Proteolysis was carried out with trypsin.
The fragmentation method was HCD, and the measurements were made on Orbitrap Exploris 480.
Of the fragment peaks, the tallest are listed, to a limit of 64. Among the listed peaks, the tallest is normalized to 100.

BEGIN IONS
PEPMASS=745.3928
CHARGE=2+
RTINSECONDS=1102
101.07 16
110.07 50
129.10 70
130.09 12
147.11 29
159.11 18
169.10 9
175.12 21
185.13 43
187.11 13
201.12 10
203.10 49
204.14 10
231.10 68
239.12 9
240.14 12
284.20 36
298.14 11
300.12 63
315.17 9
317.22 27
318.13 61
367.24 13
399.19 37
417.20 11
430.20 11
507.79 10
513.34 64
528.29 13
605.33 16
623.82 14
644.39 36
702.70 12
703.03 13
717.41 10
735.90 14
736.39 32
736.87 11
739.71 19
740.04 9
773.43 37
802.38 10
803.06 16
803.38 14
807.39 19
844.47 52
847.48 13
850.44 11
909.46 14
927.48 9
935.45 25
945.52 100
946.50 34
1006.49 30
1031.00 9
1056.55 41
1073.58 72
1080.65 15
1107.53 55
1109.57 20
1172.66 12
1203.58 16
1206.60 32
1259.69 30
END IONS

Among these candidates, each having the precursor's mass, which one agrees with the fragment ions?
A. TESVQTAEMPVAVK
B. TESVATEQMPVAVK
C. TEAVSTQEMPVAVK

Select A (TESVQTAEMPVAVK). Matching the b and y ions to the spectrum gives 12 for A, 9 for B and 7 for C.

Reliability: 90%
Fragment matches: y9 at 945.52 | y10 at 1073.58 | y1-H2O at 129.10 | b2 at 231.10 | y5 at 513.34 | b3-H2O at 300.12 | b3 at 318.13 | y8 at 844.47 | a2 at 203.10 | y10-NH3 at 1056.55 | b4-H2O at 399.19 | y7 at 773.43 | y6 at 644.39 | precursor-H2O++ at 736.39 | y12 at 1259.69 | y1 at 147.11 | y3 at 317.22 | int. SV-CO at 159.11 | imm Q at 101.07 | int. PVAV at 367.24 | int. SV at 187.11 | y1-NH3 at 130.09 | precursor-NH3++ at 736.87 | int. QTAE at 430.20 | b4 at 417.20 | int. SV-H2O at 169.10 | int. SVQ at 315.17
Apparently also in the isolation window: ALVVTAQSDETISR (2+, m/z 745.40): y1 at 175.12 | b2 at 185.13 | b3 at 284.20 | y5 at 605.33 | y7 at 807.39 | y8 at 935.45 | y9 at 1006.49 | y11 at 1206.60